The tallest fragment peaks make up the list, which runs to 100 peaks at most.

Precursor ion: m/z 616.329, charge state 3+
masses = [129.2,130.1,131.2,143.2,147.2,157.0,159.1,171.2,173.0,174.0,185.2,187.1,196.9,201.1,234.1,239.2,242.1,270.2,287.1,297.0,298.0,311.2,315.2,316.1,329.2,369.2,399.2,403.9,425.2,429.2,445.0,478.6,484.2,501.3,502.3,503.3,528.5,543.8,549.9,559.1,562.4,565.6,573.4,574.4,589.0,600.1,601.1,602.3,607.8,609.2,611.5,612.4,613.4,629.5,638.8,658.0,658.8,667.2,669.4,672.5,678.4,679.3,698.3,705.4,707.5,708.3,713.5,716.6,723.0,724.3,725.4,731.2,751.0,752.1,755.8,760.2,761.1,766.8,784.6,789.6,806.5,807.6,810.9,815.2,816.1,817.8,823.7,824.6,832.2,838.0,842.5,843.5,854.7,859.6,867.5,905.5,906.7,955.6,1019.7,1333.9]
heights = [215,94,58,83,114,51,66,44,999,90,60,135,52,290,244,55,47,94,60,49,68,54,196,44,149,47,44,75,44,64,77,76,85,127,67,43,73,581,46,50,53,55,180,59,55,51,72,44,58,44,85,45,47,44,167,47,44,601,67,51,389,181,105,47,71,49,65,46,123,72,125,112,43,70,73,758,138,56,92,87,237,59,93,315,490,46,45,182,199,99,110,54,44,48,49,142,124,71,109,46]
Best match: SIQWGEQIVKPAFESK
Estimated probability: 99%
Not ruled out: none close
Modified residues: none
Elemental formula: C85H131N21O25
Explained intensity: 44%
Backbone bonds with an ion: 10 of 15
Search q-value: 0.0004
Order taken from the database: S1-I2, E6-I8, P11-A12, F13-E14
Fragment matches: a2 = 173.0; y13++ = 760.2; y12++ = 667.2; y14-H2O+++ = 543.8; y6 = 678.4; b2 = 201.1; y2 = 234.1; y7 = 806.5; y1-H2O = 129.2; y6 isotope = 679.3; y11++ = 638.8; b3 = 329.2; y8 = 905.5; y1 = 147.2; b12++ = 669.4; immonium W = 159.1; b3-H2O = 311.2

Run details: The sample was sourced from Methylorubrum extorquens PA1. Conditions of this sample: strain: PA1; material: bacterial cells. The digesting enzyme was trypsin. Acquired on Orbitrap Fusion with HCD. The fragment scans are low resolution (about ±0.5 m/z).